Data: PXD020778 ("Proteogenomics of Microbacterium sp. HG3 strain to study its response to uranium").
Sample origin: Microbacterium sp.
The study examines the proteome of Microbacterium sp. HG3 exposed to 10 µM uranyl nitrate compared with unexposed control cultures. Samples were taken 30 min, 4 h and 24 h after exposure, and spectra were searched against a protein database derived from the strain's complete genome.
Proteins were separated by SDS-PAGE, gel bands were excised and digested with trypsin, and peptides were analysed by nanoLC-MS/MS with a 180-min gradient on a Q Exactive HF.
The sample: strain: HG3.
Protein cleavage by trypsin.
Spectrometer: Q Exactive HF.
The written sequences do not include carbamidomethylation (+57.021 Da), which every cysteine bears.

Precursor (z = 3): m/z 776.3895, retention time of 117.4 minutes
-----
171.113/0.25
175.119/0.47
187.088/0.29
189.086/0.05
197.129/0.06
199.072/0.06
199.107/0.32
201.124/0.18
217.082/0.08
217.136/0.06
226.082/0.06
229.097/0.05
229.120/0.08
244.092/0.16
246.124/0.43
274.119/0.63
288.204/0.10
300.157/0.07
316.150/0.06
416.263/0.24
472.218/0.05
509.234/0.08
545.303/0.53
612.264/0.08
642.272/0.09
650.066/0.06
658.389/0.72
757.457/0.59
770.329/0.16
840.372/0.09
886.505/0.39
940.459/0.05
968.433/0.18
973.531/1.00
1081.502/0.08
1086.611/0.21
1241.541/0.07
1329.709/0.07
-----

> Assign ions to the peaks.
- internal-PT-CO, 171.113
- y1, 175.119
- internal-SE-CO, 189.086
- internal-SE-H2O, 199.072
- internal-PT, 199.107
- internal-SI, 201.124
- internal-SE, 217.082
- internal-ID, 229.120
- internal-DQ, 244.092
- a2, 246.124
- b2, 274.119
- y2, 288.204
- internal-SID, 316.150
- y3, 416.263
- b4, 472.218
- y4, 545.303
- y5, 658.389
- y6, 757.457
- y7, 886.505
- y8, 973.531
- y9, 1086.611
- b12, 1241.541
- y11, 1329.709

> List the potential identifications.
SWPTPDGGSIDQLSEVIEQIR (99%)

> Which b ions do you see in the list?
b2, b4 and b12.

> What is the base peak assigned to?
m/z 973.531 is labelled y8, which refers to the last 8 residues (SEVIEQIR), charge 1+.